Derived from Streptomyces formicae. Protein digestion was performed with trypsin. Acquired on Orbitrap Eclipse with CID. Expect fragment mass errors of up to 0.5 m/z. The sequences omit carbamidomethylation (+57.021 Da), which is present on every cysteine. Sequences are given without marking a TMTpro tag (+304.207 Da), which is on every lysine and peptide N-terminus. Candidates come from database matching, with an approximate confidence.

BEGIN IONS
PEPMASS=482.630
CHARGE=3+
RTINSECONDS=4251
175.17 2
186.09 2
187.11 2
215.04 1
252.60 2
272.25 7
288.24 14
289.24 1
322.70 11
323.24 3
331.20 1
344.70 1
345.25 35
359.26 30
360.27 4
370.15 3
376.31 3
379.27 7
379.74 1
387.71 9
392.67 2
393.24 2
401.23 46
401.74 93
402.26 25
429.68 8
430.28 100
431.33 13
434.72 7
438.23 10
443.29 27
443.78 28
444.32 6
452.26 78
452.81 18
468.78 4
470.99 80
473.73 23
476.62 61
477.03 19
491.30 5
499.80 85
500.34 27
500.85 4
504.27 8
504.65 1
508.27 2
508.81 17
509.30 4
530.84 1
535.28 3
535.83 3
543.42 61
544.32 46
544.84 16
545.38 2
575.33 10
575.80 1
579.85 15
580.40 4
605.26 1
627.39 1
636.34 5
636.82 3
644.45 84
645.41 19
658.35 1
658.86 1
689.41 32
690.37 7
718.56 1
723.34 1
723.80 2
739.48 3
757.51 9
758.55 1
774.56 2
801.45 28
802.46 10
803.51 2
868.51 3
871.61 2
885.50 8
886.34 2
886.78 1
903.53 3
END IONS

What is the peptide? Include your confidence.
1) AQANLTIAALR, confident

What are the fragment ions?
mz,ion
288.24,y2 +LR
359.26,y3 +A
430.28,y4 +A
543.42,y5 +I
272.25,y5^2+
644.45,y6 +T
322.70,y6^2+
757.51,y7 +L
379.27,y7^2+
376.31,b1 +A
504.27,b2 +Q
575.33,b3 +A
689.41,b4 +N
345.25,b4^2+
401.74,b5^2+ +L
903.53,b6 +T
452.26,b6^2+
508.81,b7^2+ +I
579.85,b9^2+ +AA
739.48,y7-18
885.50,b6-18
443.29,b6-18^2+
499.80,b7-18^2+
476.62,precursor-18^3+
360.27,y3 M+1
431.33,y4 M+1
645.41,y6 M+1
690.37,b4 M+1
758.55,y7 M+1
886.34,b6-18 M+1

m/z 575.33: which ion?
m/z 575.33 is due to b3, that is, the first 3 residues (AQA), charge 1+.

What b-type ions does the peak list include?
b1, b2, b3, b4, b5, b6, b7 and b9.